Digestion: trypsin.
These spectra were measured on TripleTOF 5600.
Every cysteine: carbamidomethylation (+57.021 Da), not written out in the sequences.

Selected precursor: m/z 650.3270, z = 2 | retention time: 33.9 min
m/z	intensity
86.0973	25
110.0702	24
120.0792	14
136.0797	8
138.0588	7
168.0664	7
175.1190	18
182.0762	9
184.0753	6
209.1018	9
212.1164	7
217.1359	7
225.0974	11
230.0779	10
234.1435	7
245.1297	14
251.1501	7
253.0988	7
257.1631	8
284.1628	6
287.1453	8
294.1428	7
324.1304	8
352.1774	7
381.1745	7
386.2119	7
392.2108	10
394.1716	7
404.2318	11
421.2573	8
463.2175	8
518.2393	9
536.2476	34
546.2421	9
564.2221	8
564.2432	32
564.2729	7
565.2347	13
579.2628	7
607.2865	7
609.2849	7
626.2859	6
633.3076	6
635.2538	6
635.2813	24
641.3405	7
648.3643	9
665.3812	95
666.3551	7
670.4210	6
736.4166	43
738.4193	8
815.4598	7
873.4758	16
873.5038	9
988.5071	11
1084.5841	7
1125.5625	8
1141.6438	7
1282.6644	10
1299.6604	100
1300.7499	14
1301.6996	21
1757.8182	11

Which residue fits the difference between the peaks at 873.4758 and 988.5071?
Delta = 115.0313; match: aspartate (D) (residue mass 115.0269).

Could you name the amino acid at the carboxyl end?
R, that is, arginine.

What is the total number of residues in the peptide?
11 residues in total.

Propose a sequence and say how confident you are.
[Gln->pyro-Glu]-QSIDHAPFFVR - firm

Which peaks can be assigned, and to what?
L/I immonium	86.0973
H immonium	110.0702
F immonium	120.0792
y1	175.1190
y2-NH3	257.1631
a3	284.1628
b3-H2O	294.1428
int(DHA)	324.1304
y3-NH3	404.2318
y3	421.2573
a5	536.2476
b5	564.2432
a6	607.2865
b6	635.2813
y5	665.3812
y6	736.4166
y7	873.4758
y8	988.5071
precursor	1299.6604

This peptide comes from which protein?
Pyruvate kinase (MS3_00005558, A0A922S0C7), residues 33 to 43; it is shared, with other genes numbering 1.